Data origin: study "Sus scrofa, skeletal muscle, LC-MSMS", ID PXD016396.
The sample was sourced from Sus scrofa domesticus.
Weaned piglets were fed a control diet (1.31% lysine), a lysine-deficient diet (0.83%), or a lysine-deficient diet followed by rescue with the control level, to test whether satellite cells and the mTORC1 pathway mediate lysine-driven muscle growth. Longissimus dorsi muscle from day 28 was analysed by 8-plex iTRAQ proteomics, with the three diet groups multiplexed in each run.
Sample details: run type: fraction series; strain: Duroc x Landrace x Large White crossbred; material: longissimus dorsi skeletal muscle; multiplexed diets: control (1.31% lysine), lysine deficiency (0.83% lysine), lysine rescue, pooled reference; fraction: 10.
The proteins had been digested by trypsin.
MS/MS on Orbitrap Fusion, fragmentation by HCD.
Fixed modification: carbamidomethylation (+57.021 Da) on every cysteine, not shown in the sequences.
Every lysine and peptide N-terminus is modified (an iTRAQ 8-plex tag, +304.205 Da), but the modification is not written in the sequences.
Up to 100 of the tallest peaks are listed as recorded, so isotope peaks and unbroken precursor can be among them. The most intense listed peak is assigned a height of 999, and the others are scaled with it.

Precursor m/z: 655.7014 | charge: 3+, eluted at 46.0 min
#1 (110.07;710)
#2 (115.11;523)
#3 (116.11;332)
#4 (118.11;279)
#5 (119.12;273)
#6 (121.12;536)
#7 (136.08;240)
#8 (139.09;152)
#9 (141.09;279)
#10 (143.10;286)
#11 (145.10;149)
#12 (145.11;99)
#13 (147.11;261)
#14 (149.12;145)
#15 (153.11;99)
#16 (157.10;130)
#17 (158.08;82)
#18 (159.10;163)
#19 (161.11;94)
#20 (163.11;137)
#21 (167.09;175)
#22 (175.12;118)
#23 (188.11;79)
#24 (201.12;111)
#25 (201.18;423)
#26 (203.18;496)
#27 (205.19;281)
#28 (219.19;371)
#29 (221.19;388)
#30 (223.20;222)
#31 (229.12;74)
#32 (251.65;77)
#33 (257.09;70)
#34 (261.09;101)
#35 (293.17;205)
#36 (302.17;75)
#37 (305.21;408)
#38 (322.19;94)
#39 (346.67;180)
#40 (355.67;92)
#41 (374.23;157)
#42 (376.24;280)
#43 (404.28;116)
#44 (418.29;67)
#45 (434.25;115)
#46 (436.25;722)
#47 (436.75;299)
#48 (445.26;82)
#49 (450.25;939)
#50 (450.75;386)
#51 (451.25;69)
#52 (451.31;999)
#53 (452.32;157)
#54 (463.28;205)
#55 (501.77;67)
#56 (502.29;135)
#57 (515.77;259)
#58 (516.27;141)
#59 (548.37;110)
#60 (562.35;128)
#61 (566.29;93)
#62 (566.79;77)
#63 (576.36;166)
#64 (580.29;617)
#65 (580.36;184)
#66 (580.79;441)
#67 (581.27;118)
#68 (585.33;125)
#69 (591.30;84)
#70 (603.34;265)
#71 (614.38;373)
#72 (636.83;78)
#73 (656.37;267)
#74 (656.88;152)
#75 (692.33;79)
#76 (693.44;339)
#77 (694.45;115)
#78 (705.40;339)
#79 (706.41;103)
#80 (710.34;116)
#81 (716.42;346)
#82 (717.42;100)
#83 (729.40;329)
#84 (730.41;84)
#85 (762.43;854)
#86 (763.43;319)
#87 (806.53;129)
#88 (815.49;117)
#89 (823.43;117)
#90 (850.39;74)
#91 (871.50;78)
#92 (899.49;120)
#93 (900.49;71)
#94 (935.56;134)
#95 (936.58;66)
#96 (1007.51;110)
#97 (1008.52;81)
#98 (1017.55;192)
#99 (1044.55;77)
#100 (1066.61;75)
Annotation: 110.07 (Imm-H), 115.11 (reporter), 116.11 (reporter), 118.11 (reporter), 119.12 (reporter), 121.12 (reporter), 376.24 (b1+), 445.26 (b2-H2O+), 450.25 (b6++), 450.75 (b6++ isotope), 451.25 (b6++ 2nd isotope), 451.31 (y1+), 452.32 (y1+ isotope), 463.28 (b2+), 515.77 (b7++), 516.27 (b7++ isotope), 548.37 (a3+), 562.35 (y2-H2O+), 576.36 (b3+), 580.29 (b8++), 580.36 (y2+), 580.79 (b8++ isotope), 636.83 (b9++), 693.44 (y3+), 694.45 (y3+ isotope), 705.40 (b4+), 706.41 (b4+ isotope), 762.43 (b5+), 763.43 (b5+ isotope), 806.53 (y4+), 871.50 (a6+), 899.49 (b6+), 900.49 (b6+ isotope), 935.56 (y5+), 936.58 (y5+ isotope), 1066.61 (y6+)
Interpretation: ASLEGHMEILEK 0.99
PTMs: only the fixed ones
Chemical formula: C72[13C]14H145N21[15N]2O26S
Monoisotopic mass: 1964.0862 Da
Precursor error: -2.0 ppm
Matched intensity: 48%
Residues whose order the peaks leave open: none